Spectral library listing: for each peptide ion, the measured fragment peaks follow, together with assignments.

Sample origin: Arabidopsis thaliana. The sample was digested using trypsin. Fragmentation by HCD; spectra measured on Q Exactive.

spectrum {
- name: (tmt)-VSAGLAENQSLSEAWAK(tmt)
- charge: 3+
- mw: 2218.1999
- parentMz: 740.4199
# m/z intensité attribution
110.073 256
120.083 239
123.244 65
136.078 118
143.480 68
159.095 233 immonium W
175.122 261
198.089 91
201.090 145 internal AE
217.085 116 internal SE
226.085 168
226.720 999
230.173 777 whole tag
243.113 94 internal NQ
248.183 349
312.137 89
329.244 138 b(1)
353.187 92
376.281 764 y(1)
380.678 72
410.210 156
426.256 77
447.320 729 y(2)
473.335 242
475.353 78
487.315 98 b(3)
544.338 310 b(4)
550.313 78
576.307 93
584.321 80
584.820 90
593.323 234
594.344 75
633.402 505 y(3)
655.701 88
657.425 674 b(5)
704.441 283 y(4)
707.923 190
708.937 94
728.465 514 b(6)
833.484 97 y(5)
857.512 379 b(7)
920.516 339 y(6)
971.559 168 b(8)
1169.635 92
1321.694 97
1323.749 102
}
Match probability: 99%

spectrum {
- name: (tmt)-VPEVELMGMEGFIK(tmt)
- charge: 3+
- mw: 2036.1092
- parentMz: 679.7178
# m/z intensité attribution
110.072 265
113.072 112
120.082 398 immonium F
136.078 99
146.061 57
161.077 102
187.073 73
189.072 103
226.720 477
229.158 88
230.173 640 whole tag
248.184 144
301.249 96 a(1)
318.117 59 internal GME
328.210 61
329.242 383 b(1)
339.169 66
343.259 84
376.280 999 y(1)
392.230 71
392.733 99
415.253 72
442.327 71
449.275 78
455.216 75 internal PEVE
489.365 538 y(2)
528.341 64
555.342 250 b(3)
566.323 55
606.372 61
611.350 57
625.336 85
636.434 152 y(3)
654.410 194 b(4)
681.420 94
681.896 110
693.460 340 y(4)
694.458 354
714.412 166
756.462 93
774.366 191
775.373 229
783.452 792 b(5)
784.456 887
805.492 86
813.473 69
822.505 91 y(5)
823.499 162
836.434 79
842.496 131
873.453 136
874.453 172
879.529 71
896.540 252 b(6)
897.540 380
899.554 92
955.561 72
987.538 60
1011.590 70
1012.580 92
1084.619 69 b(8)
1085.604 107
1112.616 54
1116.582 114
}
Match probability: 99%

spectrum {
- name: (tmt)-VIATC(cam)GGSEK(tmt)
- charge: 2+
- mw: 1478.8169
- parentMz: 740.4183
# m/z intensité attribution
110.072 148
114.128 145
114.208 76
120.179 69
175.120 116
217.284 70
226.709 664
226.740 237
230.171 999 whole tag
237.073 68
248.180 83
301.243 471 a(1)
329.240 713 b(1)
376.276 434 y(1)
442.325 326 b(2)
505.317 82 y(2)
513.360 225 b(3)
542.978 70
614.410 136 b(4)
706.395 206 y(5)
707.895 82
708.401 126
708.888 76
717.399 90
731.920 89
866.427 291 y(6)
967.479 251 y(7)
968.468 104 y(7) M+1
1038.505 327 y(8)
1151.598 339 y(9)
1321.700 139
1322.723 344
1323.714 435
1325.730 274
}
Match probability: 90%